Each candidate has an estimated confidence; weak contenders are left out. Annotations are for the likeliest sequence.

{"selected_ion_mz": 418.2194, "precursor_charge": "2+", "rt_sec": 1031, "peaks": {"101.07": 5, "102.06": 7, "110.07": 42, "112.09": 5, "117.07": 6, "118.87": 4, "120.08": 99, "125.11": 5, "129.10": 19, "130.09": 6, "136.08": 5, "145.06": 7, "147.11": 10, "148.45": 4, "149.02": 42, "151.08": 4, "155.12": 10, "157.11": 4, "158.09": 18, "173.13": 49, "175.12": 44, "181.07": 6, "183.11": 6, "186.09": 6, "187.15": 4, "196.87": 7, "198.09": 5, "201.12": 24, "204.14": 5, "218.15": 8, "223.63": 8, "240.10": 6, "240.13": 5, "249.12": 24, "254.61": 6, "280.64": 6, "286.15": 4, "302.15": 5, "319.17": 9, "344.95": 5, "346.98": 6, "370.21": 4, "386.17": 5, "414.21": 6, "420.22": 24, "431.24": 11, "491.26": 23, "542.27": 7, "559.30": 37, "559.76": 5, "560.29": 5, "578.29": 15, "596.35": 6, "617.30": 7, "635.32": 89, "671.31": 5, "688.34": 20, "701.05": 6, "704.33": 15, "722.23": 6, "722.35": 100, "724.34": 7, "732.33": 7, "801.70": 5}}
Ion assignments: 112.09 is imm R-17, 117.07 is internal SG-28, 145.06 is internal SG, 157.11 is y1-18, 158.09 is y1-17, 173.13 is a2, 175.12 is y1, 183.11 is b2-18, 201.12 is b2, 240.13 is b3-18, 280.64 is y6-18^2, 302.15 is y3-17, 319.17 is y3, 420.22 is y4, 491.26 is y5, 560.29 is y6-18, 578.29 is y6, 617.30 is y7-18, 635.32 is y7, 704.33 is y8-18, 722.35 is y8
Plausible peptides:
1. LSGSATSGR: very strong
Calculated monoisotopic mass: 834.4195 Da
Precursor mass error: +5.6 ppm
Source protein: Gvp36p (GVP36, Q5A473)
Species: Candida albicans
Precursor neutral mass: 834.424 Da
Residues whose order the peaks leave open: S7-G8

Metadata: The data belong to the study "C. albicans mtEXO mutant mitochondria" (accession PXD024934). Biological source: Candida albicans. Sample details: material: isolated mitochondria; extract: FASP trypsin digest. The enzyme used for digestion was trypsin. The fragmentation method was HCD, and the measurements were made on LTQ Orbitrap Elite.